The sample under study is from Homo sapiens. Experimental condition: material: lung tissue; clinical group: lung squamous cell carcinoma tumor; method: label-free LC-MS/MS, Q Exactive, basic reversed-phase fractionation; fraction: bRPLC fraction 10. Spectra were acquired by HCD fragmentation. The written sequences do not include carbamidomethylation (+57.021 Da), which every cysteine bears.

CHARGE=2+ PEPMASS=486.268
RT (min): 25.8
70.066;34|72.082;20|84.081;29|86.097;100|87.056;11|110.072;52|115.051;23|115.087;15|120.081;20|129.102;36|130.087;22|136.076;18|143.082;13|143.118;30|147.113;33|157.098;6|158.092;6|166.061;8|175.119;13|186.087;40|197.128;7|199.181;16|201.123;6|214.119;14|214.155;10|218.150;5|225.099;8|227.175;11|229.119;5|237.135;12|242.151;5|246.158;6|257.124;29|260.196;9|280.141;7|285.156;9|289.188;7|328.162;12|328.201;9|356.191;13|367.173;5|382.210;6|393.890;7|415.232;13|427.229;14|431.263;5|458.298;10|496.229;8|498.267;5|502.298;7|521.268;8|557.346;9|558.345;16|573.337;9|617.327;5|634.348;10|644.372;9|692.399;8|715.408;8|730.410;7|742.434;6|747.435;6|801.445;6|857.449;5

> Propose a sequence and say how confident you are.
[+43.0058]-AAAAAAAAAAAK (99%)

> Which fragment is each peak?
ion	m/z
y1	147.11
y2	218.15
y3	289.19
y5	431.26
y6	502.30
y7	573.34
y8	644.37
y9	715.41
b1	115.05
b2	186.09
b3	257.12
b4	328.16
y1-18	129.10
y1-17	130.09
y2-17	201.12
a1	87.06
a2	158.09
internal-AAA	214.12
internal-AAAA	285.16
imm. K-17	84.08